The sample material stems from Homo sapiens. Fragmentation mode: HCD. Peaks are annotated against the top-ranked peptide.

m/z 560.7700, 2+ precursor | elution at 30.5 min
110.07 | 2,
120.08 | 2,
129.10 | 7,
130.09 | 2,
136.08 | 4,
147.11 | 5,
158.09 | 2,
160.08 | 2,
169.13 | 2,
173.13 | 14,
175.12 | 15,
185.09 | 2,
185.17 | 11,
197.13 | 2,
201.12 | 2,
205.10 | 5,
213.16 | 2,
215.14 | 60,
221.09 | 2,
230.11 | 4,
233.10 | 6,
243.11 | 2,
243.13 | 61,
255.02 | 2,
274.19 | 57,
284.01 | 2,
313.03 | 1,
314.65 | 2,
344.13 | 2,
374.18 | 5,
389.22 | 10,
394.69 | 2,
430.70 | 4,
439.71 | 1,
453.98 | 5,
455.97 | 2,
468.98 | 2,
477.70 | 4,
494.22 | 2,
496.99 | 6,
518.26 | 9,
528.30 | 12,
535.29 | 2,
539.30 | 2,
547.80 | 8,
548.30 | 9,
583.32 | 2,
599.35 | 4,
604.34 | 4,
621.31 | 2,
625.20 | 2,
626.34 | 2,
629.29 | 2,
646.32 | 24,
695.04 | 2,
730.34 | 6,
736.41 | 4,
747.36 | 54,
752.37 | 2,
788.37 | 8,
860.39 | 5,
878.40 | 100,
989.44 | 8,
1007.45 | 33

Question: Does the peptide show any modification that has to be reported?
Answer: No, none to report.

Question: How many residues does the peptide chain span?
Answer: Length: 9 residues.

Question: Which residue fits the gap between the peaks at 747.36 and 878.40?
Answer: The distance between the peaks is 131.04, which fits the residue mass of methionine (M), 131.04.

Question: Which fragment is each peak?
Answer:
| m/z | ion |
|---|---|
| 175.12 | y1+ |
| 274.19 | y2+ |
| 389.22 | y3+ |
| 518.26 | y4+ |
| 646.32 | y5+ |
| 747.36 | y6+ |
| 878.40 | y7+ |
| 439.71 | y7++ |
| 1007.45 | y8+ |
| 243.13 | b2+ |
| 158.09 | y1-NH3+ |
| 629.29 | y5-NH3+ |
| 314.65 | y5-H2O++ |
| 730.34 | y6-NH3+ |
| 860.39 | y7-H2O+ |
| 430.70 | y7-H2O++ |
| 989.44 | y8-H2O+ |
| 215.14 | a2+ |
| 205.10 | int. MT-CO |
| 230.11 | int. TQ |
| 233.10 | int. MT |

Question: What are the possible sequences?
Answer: IEMTQEDVR [0.99]

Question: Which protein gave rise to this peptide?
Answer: U5 small nuclear ribonucleoprotein 200 kDa helicase (SNRNP200, O75643), residues 639 to 647.

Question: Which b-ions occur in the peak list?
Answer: b2.

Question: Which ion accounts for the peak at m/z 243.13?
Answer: The peak at m/z 243.13 is assigned to b2+, which represents the first 2 residues (IE), charge 1+.

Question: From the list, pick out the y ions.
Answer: y1, y2, y3, y4, y5, y6, y7 and y8.